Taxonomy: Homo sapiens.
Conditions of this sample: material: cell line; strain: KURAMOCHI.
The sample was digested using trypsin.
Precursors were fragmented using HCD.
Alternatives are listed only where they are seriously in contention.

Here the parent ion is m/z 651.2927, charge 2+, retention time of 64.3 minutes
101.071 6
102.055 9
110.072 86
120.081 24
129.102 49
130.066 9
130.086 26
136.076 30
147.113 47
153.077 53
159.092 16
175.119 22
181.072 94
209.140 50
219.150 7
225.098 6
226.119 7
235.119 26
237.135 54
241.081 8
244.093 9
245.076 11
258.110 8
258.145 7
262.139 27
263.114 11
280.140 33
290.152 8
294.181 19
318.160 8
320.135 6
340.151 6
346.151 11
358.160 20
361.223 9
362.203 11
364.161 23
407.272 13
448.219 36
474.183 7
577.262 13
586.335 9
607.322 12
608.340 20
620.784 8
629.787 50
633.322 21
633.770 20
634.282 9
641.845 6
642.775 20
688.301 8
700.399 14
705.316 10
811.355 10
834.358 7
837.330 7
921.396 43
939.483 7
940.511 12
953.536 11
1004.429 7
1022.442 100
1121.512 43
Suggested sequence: (carb)-HVTSEQEWDK
Confidence: confident
PTMs: carbamylation on the N-terminus; Elemental formula: C55H80N16O21; Mass error: +1.9 ppm; Share of listed intensity explained: 54%; Bonds covered: 9 of 9; Protein: Squalene synthase (FDFT1, P37268); Precursor neutral mass: 1300.571 Da; Order not shown by the fragments: none
Peak annotations:
1022.442  y8
181.072  b1
110.072  Imm-H
153.077  a1
129.102  y1-H2O
147.113  y1
921.396  y7
1121.512  y9
448.219  y3
280.140  b2
262.139  y2
130.086  y1-NH3
642.775  prec-NH3^2+
159.092  Imm-W
577.262  y4
705.316  y5
102.055  Imm-E
258.110  EQ internal
834.358  y6
837.330  b7-NH3
474.183  SEQE internal
1004.429  y8-H2O
101.071  Imm-Q